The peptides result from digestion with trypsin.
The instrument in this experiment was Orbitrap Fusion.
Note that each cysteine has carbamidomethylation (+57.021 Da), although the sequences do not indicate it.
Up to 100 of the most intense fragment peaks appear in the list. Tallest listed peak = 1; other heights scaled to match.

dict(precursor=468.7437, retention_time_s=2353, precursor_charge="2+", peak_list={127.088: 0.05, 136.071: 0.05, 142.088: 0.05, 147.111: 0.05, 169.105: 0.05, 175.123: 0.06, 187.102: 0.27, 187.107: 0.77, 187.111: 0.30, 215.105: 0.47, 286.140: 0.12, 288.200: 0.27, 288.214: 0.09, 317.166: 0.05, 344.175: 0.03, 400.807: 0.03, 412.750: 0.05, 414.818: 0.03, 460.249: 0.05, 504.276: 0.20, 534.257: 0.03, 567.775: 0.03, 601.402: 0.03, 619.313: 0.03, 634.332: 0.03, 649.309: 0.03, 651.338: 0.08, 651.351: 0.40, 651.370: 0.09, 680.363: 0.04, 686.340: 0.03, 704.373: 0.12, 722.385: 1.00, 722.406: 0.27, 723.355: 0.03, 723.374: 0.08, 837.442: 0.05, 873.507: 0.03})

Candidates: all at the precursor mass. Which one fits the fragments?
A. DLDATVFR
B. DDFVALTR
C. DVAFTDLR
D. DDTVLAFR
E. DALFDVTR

Selected: C, DVAFTDLR. Ion types: b and y; matched: 0 for A, 0 for B, 7 for C, 0 for D and 0 for E.

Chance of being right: 99%
Annotation:
  288.200 y(2)
  504.276 y(4)
  651.351 y(5)
  722.385 y(6)
  215.105 b(2)
  286.140 b(3)
  534.257 b(5)
  634.332 y(5)-NH3
  317.166 y(5)-H2O^2+
  704.373 y(6)-H2O
  187.107 a(2)